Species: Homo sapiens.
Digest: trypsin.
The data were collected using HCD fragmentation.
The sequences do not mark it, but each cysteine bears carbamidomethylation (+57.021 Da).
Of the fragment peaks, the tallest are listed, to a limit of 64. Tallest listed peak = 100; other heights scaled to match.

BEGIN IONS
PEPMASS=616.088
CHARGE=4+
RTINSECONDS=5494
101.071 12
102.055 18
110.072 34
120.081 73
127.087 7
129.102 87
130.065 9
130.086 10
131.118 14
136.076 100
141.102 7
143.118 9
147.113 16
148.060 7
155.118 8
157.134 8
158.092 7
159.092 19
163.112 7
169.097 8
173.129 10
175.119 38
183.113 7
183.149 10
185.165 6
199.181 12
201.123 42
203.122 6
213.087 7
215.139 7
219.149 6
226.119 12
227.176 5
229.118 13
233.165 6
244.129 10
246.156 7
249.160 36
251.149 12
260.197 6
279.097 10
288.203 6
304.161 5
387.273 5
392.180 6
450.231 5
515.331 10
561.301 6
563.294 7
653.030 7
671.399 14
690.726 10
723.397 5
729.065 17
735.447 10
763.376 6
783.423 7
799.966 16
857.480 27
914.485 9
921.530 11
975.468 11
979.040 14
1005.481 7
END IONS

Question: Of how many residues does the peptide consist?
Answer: It has 20 residues.

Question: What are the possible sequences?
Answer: LYDLDKDEKISRDELLQVLR (confidence 99%)

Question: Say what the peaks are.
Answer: 136.08 immonium Y, 175.12 y1, 249.16 a2, 857.48 y14^2, 102.06 immonium E, 729.07 y18^3, 799.97 y13^2, 671.40 y11^2, 979.04 y16^2, 101.07 immonium Q, 921.53 y15^2, 690.73 y17^3, 515.33 y4, 735.45 y12^2, 783.42 y19^3, 653.03 y16^3, 158.09 y1-NH3, 392.18 b3, 288.20 y2, 387.27 y3

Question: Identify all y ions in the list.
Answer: y1, y2, y3, y4, y11, y12, y13, y14, y15, y16, y17, y18 and y19.

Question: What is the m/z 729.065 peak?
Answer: That peak, m/z 729.065, is y18^3: the last 18 residues (DLDKDEKISRDELLQVLR), charge 3+.

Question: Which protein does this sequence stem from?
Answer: Calcineurin B homologous protein 1 (CHP1, Q99653), residues 121 to 140.